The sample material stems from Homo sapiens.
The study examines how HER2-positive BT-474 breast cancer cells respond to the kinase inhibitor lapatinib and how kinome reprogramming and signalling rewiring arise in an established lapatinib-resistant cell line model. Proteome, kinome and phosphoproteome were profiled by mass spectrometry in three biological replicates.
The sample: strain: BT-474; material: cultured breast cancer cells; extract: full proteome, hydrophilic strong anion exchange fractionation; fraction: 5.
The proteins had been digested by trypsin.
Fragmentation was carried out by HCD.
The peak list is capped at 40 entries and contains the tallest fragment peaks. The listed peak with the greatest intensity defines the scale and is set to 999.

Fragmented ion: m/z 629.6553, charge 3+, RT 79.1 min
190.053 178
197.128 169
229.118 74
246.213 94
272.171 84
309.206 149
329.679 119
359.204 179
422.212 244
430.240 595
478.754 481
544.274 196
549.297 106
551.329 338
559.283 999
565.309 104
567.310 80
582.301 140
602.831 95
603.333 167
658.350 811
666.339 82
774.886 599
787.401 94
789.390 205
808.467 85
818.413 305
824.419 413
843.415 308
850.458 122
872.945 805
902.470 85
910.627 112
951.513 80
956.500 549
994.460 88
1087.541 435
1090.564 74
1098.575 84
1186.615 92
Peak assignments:
* 272.171 = y2 +PR
* 359.204 = y3 +S
* 430.240 = y4 +A
* 559.283 = y5 +E
* 658.350 = y6 +V
* 329.679 = y6^2
* 789.390 = y7 +M
* 902.470 = y8 +L
* 774.886 = y13^2
* 824.419 = y14^2 +V
* 872.945 = y15^2 +P
* 582.301 = y15^3
* 1098.575 = b9
* 197.128 = internal PV
* 229.118 = internal DL
Match: [+43.0058]-VPVFRPMDLMVEASPR, 99%
Modified residues: carbamylation on the N-terminus | Theoretical neutral mass: 1885.9543 Da | Precursor error: -5.4 ppm | Explained intensity: 53% | From protein: Serine/threonine-protein phosphatase 2A 55 kDa regulatory subunit B alpha isoform (PPP2R2A, P63151)